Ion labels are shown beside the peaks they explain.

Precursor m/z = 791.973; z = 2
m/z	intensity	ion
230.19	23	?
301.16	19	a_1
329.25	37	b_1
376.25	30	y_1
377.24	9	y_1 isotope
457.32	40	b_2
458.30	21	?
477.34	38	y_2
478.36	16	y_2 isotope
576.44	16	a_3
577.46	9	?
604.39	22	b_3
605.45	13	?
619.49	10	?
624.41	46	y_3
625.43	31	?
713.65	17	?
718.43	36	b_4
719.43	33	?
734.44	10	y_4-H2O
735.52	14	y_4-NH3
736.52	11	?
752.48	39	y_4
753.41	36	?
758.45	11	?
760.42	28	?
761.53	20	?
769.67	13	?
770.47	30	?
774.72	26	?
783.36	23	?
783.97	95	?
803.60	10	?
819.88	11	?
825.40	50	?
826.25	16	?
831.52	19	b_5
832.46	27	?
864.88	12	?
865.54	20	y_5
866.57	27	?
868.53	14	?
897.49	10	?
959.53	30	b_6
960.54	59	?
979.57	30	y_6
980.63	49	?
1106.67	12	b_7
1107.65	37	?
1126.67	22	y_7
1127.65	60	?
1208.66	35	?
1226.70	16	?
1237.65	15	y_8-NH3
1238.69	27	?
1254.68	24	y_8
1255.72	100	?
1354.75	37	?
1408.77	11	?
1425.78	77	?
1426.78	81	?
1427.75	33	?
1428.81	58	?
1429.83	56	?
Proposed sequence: (+229.16)-VQFNLQFTK(+229.16)
P(correct): 99%
Lower-ranked matches: n/a
Modifications: a TMT 6/10/11-plex tag on the N-terminus and a TMT 6/10/11-plex tag on K9
Explained intensity: 29%
Bond coverage: 8 of 8
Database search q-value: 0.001
From protein: Spindle assembly abnormal protein 6 homolog (SASS6, Q6UVJ0)
Protein positions: 559-567
Taxon: Homo sapiens
Residues whose order the peaks leave open: none

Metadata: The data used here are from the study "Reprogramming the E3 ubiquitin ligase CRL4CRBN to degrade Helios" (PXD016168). The origin of the sample is Homo sapiens. Experimental condition: run type: fraction series; strain: Jurkat; material: cells; health: T-cell acute lymphoblastic leukemia cell line; time: 4 hours; tmt channels: vehicle (DMSO) x3, ALV1 1 µM, ALV2 1 µM; fraction: 2. Proteins were proteolysed with trypsin. Instrument and fragmentation method: Orbitrap Fusion Lumos, CID. The fragment scans are low resolution (about ±0.5 m/z).